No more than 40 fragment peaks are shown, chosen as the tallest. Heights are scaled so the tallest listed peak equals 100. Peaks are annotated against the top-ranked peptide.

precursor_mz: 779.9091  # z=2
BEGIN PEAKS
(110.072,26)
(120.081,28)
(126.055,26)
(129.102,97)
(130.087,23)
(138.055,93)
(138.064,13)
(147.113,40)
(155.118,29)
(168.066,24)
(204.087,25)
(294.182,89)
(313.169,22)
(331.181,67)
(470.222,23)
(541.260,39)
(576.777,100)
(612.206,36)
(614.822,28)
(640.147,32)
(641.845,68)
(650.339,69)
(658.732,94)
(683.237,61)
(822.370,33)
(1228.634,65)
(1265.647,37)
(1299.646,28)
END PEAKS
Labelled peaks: y1+ +K at 147.113 | y2+ +F at 294.182 | y12+ at 1228.634 | y12++ at 614.822 | y13++ +A at 650.339 | b3+ +KMA at 331.181 | b9++ at 470.222 | b11++ +AA at 541.260 | b12++ +A at 576.777 | y1-H2O+ at 129.102 | y1-NH3+ at 130.087 | b3-H2O+ at 313.169 | imm. H at 110.072 | imm. F at 120.081
Best hit: KMAPSETHGAAAIFK [99%]
Modified residues: none | Formula: C69H111N19O20S | Mass error: +4.0 ppm | Species: Mus musculus | Observed mass: 1557.804 Da

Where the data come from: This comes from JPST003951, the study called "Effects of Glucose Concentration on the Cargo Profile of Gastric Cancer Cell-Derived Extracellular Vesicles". Source organism: Mus musculus. Sample conditions: strain: GAN-KP gastric cancer cells; material: extracellular vesicles from conditioned medium. Protease used: trypsin. MS/MS acquired on Q Exactive.